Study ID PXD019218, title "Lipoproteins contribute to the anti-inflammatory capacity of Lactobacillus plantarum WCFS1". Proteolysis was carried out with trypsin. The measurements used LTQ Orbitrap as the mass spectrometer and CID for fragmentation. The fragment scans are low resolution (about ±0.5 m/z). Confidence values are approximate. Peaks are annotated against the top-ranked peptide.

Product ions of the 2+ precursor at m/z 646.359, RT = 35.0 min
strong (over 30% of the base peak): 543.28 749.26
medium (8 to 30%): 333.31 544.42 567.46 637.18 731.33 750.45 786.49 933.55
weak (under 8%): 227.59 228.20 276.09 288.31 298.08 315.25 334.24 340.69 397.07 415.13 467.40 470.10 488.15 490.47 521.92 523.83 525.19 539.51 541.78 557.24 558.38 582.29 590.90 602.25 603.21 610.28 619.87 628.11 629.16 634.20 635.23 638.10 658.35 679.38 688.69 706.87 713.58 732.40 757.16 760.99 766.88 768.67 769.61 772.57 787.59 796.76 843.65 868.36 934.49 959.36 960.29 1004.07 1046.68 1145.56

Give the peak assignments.
333.31,y(2)+ +WK
543.28,y(4)+ +PL
658.35,y(5)+ +D
786.49,y(6)+ +K
933.55,y(7)+ +F
467.40,y(7)++
1046.68,y(8)+ +L
523.83,y(8)++
567.46,y(9)++ +S
634.20,b(6)+
749.26,b(7)+ +D
959.36,b(9)+ +PL
1145.56,b(10)+ +W
525.19,y(4)-H2O+
228.20,b(3)-H2O+
731.33,b(7)-H2O+
637.18,parent-H2O++
544.42,y(4)+ iso1
750.45,b(7)+ iso1
787.59,y(6)+ iso1
934.49,y(7)+ iso1
960.29,b(9)+ iso1

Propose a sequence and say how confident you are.
SASLFKDPLWK
Chance of being right: 99%
Next best: -